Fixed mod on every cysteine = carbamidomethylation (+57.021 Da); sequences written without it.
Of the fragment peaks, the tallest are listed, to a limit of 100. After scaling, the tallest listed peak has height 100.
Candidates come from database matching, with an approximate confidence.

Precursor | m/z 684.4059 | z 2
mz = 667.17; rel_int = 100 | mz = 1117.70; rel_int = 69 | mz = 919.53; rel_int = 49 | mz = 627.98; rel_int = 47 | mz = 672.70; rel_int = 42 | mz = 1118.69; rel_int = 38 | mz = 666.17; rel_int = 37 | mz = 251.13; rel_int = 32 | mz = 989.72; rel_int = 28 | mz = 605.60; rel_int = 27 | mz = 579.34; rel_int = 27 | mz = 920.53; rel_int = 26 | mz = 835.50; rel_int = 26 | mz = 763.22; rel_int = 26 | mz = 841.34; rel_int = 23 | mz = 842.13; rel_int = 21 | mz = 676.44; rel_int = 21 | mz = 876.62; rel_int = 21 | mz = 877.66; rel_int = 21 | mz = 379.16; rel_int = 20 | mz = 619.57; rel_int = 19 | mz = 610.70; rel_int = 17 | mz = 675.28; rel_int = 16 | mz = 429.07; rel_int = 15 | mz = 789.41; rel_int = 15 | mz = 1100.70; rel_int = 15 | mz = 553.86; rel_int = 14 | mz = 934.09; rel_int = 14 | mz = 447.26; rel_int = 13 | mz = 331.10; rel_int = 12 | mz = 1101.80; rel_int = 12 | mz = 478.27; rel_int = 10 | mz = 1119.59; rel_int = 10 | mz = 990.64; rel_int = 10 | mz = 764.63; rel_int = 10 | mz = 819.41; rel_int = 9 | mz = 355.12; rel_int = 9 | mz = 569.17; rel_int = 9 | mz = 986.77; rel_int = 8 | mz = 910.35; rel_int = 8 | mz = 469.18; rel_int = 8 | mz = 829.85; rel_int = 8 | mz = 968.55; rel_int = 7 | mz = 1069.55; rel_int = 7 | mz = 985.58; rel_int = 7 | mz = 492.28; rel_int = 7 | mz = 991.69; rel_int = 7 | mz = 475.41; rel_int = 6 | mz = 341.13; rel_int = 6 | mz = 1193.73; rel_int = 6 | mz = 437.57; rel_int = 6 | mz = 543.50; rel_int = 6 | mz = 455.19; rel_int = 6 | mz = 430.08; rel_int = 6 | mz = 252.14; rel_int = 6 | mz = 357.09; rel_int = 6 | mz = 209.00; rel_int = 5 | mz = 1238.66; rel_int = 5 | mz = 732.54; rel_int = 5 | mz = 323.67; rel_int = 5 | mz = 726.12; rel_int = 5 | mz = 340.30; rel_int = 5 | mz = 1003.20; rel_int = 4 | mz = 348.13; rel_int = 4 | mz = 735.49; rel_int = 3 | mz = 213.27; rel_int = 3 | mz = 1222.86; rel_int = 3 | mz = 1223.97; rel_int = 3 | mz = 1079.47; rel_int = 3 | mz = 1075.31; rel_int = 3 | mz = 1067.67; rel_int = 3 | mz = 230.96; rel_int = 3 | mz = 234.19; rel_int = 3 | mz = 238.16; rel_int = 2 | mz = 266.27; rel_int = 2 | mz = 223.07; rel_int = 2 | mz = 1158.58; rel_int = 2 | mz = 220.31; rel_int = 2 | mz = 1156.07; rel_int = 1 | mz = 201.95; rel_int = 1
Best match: LHQLLALTLW(diox)K
Estimated probability: 0.90
Modified residues: dioxidation on W10 | Elemental formula: C65H106N16O16 | Bond coverage: 8 of 10 | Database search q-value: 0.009 | Source protein: Golgi to ER traffic protein 4 homolog (GET4, Q7L5D6) | Organism: Homo sapiens | Order not fixed by the main ion series: L9-K11
Interpreted peaks: 223.07 a2 | 251.13 b2 | 348.13 y2-NH3 | 379.16 b3 | 475.41 b4-NH3 | 478.27 y3 | 492.28 b4 | 579.34 y4 | 605.60 b5 | 627.98 y10++ | 676.44 b6 | 763.22 y6 | 789.41 b7 | 876.62 y7 | 985.58 b9-H2O | 986.77 b9-NH3 | 989.72 y8 | 990.64 y8 iso1 | 1100.70 y9-NH3 | 1101.80 y9-NH3 iso1 | 1117.70 y9 | 1118.69 y9 iso1 | 1193.73 a10

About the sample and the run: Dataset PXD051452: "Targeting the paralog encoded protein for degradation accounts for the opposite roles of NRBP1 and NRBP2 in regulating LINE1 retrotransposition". The specimen is from Homo sapiens. Sample details: strain: MCF-7; material: cells; extract: immunoprecipitate, in-gel trypsin digest. Peptides were produced with trypsin as the protease. Expect fragment mass errors of up to 0.5 m/z.